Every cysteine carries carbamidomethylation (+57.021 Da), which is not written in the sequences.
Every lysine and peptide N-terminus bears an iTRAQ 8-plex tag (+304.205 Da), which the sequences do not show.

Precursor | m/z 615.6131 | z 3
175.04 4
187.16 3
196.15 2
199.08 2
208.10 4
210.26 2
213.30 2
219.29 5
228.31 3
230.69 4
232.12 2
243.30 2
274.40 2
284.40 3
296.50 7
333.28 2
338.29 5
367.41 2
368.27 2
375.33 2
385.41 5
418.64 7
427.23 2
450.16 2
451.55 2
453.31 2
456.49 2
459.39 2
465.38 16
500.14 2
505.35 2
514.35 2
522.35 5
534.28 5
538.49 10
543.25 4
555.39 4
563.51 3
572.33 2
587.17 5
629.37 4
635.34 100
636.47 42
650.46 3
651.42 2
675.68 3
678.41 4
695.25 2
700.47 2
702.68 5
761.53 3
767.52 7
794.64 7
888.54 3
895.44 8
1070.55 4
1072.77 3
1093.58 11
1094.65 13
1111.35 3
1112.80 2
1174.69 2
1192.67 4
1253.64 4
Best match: CGEDEDTVPAEYR
Match confidence: 99%
Other contenders: n/a
Molecular formula: C69[13C]7H117N20[15N]O30S | Calculated mass: 1843.8201 Da | Precursor mass error: -1.4 ppm | Protein: Calpastatin (Cast, P27321) | Precursor neutral mass: 1843.817 Da | Stretches of unproven order: E3-E5, D6-V8, A10-E11, Y12-R13
Assigned peaks:
175.04 4 unknown
187.16 3 unknown
196.15 2 unknown
199.08 2 unknown
208.10 4 unknown
210.26 2 unknown
213.30 2 unknown
219.29 5 unknown
228.31 3 unknown
230.69 4 unknown
232.12 2 unknown
243.30 2 unknown
274.40 2 unknown
284.40 3 unknown
296.50 7 unknown
333.28 2 unknown
338.29 5 y2
367.41 2 unknown
368.27 2 unknown
375.33 2 unknown
385.41 5 unknown
418.64 7 unknown
427.23 2 unknown
450.16 2 unknown
451.55 2 unknown
453.31 2 unknown
456.49 2 unknown
459.39 2 unknown
465.38 16 b1
500.14 2 unknown
505.35 2 unknown
514.35 2 unknown
522.35 5 b2
534.28 5 unknown
538.49 10 y4
543.25 4 unknown
555.39 4 unknown
563.51 3 unknown
572.33 2 unknown
587.17 5 unknown
629.37 4 unknown
635.34 100 y5
636.47 42 y5 13C
650.46 3 unknown
651.42 2 unknown
675.68 3 unknown
678.41 4 unknown
695.25 2 unknown
700.47 2 unknown
702.68 5 unknown
761.53 3 unknown
767.52 7 unknown
794.64 7 unknown
888.54 3 unknown
895.44 8 b5
1070.55 4 unknown
1072.77 3 unknown
1093.58 11 b7-H2O
1094.65 13 unknown
1111.35 3 unknown
1112.80 2 unknown
1174.69 2 unknown
1192.67 4 unknown
1253.64 4 unknown

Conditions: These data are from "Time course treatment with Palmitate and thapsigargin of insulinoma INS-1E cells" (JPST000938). Taxon: Rattus rattus. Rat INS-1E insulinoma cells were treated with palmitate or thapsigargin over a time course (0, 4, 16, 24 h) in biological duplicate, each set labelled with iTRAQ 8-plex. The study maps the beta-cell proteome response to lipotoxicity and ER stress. Sample conditions: material: INS-1E insulinoma cells; strain: INS-1E. Proteins were cut into peptides with trypsin. Acquisition details: instrument LTQ Orbitrap Velos, fragmentation CID. Fragments were measured at unit resolution, so match them within 0.5 m/z.